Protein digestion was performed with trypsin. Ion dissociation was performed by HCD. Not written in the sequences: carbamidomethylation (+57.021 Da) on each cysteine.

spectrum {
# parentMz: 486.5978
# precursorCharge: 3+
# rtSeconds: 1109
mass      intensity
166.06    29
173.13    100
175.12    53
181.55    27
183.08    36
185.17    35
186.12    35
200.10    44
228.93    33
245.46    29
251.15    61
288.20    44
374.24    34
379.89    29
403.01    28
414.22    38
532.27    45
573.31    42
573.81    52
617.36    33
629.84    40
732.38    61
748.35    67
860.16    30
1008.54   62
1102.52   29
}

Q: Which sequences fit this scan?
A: AQIHYIDKDNIK
Estimated probability: 99%

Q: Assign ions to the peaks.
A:
  374.24 y3
  617.36 y5
  732.38 y6
  1008.54 y8
  573.31 y9(2+)
  629.84 y10(2+)
  200.10 b2
  183.08 b2-NH3
  414.22 internal-IHY
  573.81 y9(2+) iso1

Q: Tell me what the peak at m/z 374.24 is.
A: Ion y3 is the peak at m/z 374.24: the last 3 residues (NIK), charge 1+.